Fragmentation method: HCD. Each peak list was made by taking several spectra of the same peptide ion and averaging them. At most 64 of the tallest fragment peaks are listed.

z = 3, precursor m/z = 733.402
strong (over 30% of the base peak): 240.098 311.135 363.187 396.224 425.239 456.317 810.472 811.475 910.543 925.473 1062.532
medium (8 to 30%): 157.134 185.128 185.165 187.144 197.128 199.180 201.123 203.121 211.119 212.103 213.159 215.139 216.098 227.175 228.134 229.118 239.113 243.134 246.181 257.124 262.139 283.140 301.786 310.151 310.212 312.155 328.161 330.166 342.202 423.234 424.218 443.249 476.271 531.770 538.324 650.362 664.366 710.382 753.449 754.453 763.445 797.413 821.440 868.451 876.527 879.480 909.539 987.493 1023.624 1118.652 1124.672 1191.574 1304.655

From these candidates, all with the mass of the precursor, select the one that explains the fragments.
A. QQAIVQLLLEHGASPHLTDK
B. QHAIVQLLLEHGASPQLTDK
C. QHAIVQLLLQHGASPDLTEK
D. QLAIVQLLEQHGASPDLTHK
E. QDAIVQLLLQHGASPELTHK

The answer is A. The counts of b and y ions that match are 14 for A, 3 for B, 0 for C, 6 for D and 0 for E.

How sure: 99%
Annotated peaks:
ion	m/z
internal AI-CO	157.134
internal AI	185.128
internal IV-CO	185.165
internal LT-CO	187.144
internal LT-H2O	197.128
internal LL-CO	199.180
internal IV	213.159
internal LT	215.139
internal GAS	216.098
internal LL	227.175
internal VQ	228.134
b2-H2O	239.113
b2-NH3	240.098
internal LE	243.134
b2	257.124
y2	262.139
b3-H2O	310.151
b3-NH3	311.135
internal LTD-H2O	312.155
b3	328.161
internal LTD	330.166
y3	363.187
b4-H2O	423.234
b4-NH3	424.218
y4	476.271
y10^2	531.770
b6-H2O	650.362
y6	710.382
b7-H2O	763.445
y7	797.413
y15-NH3^2	821.440
y8	868.451
b8-H2O	876.527
y16^2	879.480
y9	925.473
y10	1062.532
b10-H2O	1118.652
y11	1191.574
y12	1304.655